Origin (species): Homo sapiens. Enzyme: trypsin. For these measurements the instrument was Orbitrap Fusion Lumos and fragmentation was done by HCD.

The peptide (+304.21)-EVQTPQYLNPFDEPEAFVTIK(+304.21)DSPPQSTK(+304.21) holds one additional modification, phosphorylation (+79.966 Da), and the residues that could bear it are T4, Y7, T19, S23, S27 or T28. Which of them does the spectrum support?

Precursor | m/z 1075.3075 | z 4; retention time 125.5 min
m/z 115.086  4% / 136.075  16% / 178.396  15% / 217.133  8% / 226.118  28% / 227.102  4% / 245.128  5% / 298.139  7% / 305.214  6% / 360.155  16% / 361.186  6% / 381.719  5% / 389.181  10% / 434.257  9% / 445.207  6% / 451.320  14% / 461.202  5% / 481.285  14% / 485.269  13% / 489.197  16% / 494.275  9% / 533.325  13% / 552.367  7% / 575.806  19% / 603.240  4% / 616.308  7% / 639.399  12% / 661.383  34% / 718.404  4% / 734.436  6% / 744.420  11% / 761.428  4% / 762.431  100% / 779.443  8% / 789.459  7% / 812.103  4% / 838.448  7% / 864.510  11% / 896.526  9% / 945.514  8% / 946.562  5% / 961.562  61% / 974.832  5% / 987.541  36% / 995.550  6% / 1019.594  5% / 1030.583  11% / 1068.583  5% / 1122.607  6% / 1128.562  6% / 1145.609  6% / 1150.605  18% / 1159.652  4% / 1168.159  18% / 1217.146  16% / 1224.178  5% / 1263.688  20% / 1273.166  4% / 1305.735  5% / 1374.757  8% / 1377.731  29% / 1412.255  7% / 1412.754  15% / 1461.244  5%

When tested against y9²⁺ at 838.448 and y7 at 1128.562, the placement at S23 holds and the placement at T19 does not. What is seen for y6²⁺ at 481.285, y3 at 639.399 and y6 at 961.562 fits S23 and does not fit S27. y6²⁺ at 481.285, y3 at 639.399 and y6 at 961.562 will fit S23 but will not fit T28. The peptide is (+304.21)-EVQTPQYLNPFDEPEAFVTIK(+304.21)DS(+79.97)PPQSTK(+304.21), with the modification on S23.

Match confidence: secure
Interpreted peaks: 136.08 imm. Y | 217.13 int(PF-CO) | 226.12 int(PQ) | 227.10 int(EP) | 245.13 int(PF) | 298.14 int(PEA) | 305.21 intact tag | 360.16 int(PFD) | 389.18 int(PQY) | 434.26 b1 | 445.21 int(PEAF) | 451.32 y1 | 481.29 y6²⁺ | 489.20 int(PFDE) | 533.33 b2 | 552.37 y2 | 616.31 int(PQYLN) | 639.40 y3 | 661.38 b3 | 734.44 a4 | 744.42 b4-H2O | 762.43 b4 | 789.46 y9-H3PO4²⁺ | 838.45 y9²⁺ | 864.51 y5 | 896.53 y11-H3PO4²⁺ | 945.51 y11²⁺ | 961.56 y6 | 987.54 b6 | 1019.59 y13-H3PO4²⁺ | 1030.58 y7-H3PO4 | 1068.58 y13²⁺ | 1122.61 a7 | 1128.56 y7 | 1145.61 y8-H3PO4 | 1150.61 b7 | 1168.16 y16-H3PO4²⁺ | 1217.15 y16²⁺ | 1263.69 b8 | 1273.17 y17-NH3²⁺ | 1377.73 b9 | 1412.26 y20-H3PO4²⁺ | 1412.75 y20-H3PO4²⁺ 13C | 1461.24 y20²⁺